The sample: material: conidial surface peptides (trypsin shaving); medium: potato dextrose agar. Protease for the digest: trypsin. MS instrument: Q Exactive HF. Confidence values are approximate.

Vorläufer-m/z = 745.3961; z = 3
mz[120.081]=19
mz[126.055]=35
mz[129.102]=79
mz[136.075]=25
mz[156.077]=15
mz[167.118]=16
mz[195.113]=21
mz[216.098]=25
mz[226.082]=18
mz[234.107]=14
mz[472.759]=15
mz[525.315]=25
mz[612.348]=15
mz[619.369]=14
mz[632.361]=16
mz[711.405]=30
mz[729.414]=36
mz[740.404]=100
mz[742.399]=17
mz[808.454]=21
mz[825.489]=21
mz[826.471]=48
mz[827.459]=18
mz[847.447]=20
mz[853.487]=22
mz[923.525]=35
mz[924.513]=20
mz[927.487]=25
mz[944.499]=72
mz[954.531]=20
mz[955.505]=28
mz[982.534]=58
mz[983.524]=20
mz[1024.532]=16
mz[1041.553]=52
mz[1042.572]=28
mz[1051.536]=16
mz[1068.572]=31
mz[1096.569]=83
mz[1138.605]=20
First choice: QSRVPTASQIENPPPPLSSTK
Est. probability: 0.90
PTMs: none
Calculated monoisotopic mass: 2233.1703 Da
Precursor mass error: -1.7 ppm
Share of listed intensity explained: 38%
Cleavages seen: 8 of 20
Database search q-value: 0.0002
Measured neutral mass: 2233.166 Da
Order not fixed by the main ion series: Q1-S2, R3-A7, S8-Q9, E11-N12, P16-K21
Interpreted peaks: y(1)-18 (129.102); b(2) (216.098); y(6) (632.361); y(7)-18 (711.405); y(7) (729.414); b(7) (740.404); y(8)-18 (808.454); y(8) (826.471); y(9) (923.525); b(9) (955.505); b(10)-17 (1051.536); b(10) (1068.572)